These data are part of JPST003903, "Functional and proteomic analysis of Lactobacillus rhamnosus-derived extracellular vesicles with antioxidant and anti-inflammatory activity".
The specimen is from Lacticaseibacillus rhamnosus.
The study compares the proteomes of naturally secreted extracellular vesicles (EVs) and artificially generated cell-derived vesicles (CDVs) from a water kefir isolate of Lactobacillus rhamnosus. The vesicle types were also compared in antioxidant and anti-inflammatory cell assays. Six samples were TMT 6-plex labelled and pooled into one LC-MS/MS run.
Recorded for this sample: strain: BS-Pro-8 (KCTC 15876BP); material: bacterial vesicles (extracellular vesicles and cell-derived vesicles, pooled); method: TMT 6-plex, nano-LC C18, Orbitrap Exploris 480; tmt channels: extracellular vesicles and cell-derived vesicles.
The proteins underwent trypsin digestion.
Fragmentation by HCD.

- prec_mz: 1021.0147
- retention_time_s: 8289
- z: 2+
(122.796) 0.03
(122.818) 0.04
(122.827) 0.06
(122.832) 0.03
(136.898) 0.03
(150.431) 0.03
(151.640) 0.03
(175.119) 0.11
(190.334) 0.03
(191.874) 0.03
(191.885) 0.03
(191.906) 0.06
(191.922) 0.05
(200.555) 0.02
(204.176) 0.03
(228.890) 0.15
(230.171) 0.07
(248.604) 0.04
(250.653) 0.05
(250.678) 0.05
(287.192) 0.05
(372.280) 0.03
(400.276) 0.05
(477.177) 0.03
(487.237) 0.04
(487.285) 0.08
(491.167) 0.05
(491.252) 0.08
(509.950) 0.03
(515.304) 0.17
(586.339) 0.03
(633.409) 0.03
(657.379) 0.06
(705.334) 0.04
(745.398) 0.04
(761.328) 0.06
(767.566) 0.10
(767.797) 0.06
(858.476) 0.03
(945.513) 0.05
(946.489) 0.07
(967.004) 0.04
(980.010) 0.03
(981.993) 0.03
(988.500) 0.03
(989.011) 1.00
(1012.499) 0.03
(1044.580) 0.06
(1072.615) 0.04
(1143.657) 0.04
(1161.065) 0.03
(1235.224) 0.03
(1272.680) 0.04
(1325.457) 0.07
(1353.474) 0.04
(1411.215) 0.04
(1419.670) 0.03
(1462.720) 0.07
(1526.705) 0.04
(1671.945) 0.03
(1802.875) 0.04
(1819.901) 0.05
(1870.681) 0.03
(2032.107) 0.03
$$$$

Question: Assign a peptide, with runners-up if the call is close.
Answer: [TMT6plex]-GIDTELSVVEGM[Oxidation]QFDR (confidence 0.99)

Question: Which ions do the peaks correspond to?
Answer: 175.119 -> y1, 230.171 -> intact tag, 287.192 -> b1, 372.280 -> a2, 400.276 -> b2, 515.304 -> b3, 705.334 -> y6-CH4SO, 745.398 -> b5, 858.476 -> b6, 945.513 -> b7, 989.011 -> parent-CH4SO++, 1012.499 -> parent-NH3++, 1044.580 -> b8, 1143.657 -> b9, 1272.680 -> b10, 1462.720 -> y13-CH4SO, 1526.705 -> y13

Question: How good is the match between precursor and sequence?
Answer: Against the calculated m/z of 1021.0091, the error is +5.5 ppm.